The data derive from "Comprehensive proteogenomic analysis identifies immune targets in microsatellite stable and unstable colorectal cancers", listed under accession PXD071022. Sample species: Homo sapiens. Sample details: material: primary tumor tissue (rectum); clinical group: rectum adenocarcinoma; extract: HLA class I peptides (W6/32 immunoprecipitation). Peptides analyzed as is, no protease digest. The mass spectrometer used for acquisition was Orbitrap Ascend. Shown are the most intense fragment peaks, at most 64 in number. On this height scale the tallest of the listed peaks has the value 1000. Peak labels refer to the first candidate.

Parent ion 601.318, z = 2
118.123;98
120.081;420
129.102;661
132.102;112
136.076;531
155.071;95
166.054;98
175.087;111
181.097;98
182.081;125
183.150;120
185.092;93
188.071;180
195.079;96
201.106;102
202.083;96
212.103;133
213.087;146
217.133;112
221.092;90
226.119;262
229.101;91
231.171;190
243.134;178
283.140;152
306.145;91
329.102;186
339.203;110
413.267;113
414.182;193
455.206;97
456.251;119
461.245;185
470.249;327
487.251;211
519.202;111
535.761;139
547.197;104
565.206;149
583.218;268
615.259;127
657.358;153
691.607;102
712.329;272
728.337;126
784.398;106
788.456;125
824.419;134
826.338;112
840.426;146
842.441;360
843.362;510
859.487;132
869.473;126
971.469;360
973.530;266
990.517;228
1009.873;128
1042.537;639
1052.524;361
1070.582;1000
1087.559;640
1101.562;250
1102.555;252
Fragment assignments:
132.102: y1
201.106: a2
229.101: b2
231.171: y2
283.140: int(PNA)
414.182: b4
535.761: b10^2
615.259: b6
728.337: b7
788.456: y7
826.338: b8-NH3
843.362: b8
859.487: y8
971.469: b9
973.530: y9
1052.524: b10-H2O
1070.582: y10
Proposed peptide: MPNASNLDKVL
Match confidence: 99%
Calculated monoisotopic mass: 1200.6173 Da; Intensity explained: 30%; Cleavages seen: 9 of 10; From protein: Extended synaptotagmin-2 (ESYT2, A0FGR8); Protein positions: 509-519; Protein's organism: Homo sapiens; Observed mass: 1200.621 Da